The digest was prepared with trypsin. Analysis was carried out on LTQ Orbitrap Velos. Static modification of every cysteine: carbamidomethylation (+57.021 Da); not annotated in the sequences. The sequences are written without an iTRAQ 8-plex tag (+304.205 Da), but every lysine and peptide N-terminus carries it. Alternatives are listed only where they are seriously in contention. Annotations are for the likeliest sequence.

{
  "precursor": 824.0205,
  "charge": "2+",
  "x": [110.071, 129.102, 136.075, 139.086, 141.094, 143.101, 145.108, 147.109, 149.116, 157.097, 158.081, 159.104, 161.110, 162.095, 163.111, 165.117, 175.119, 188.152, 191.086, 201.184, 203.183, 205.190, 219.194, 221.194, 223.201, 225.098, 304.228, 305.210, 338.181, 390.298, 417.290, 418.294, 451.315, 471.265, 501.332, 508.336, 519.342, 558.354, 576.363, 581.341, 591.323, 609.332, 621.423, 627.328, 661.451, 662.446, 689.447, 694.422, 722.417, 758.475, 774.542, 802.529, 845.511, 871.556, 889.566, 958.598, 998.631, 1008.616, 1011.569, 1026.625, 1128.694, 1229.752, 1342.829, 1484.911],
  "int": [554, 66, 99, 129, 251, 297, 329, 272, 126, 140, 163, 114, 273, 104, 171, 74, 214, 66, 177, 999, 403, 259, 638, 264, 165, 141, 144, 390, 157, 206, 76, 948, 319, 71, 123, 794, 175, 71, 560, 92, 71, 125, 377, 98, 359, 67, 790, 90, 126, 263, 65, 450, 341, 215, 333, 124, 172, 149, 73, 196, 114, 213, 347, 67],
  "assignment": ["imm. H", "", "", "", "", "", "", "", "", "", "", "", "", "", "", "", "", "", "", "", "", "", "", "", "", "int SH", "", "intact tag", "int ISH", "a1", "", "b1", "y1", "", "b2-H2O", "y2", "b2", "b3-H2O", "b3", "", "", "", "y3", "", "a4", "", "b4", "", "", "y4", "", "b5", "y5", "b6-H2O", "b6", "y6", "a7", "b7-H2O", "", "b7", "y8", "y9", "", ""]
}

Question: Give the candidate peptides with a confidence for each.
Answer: {"LTGLISHIGK": "high"}

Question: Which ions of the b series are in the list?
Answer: b1, b2, b3, b4, b5, b6 and b7.

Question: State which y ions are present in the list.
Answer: y1, y2, y3, y4, y5, y6, y8 and y9.

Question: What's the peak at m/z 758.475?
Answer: The peak at m/z 758.475 is assigned to y4, which represents the last 4 residues (HIGK), charge 1+.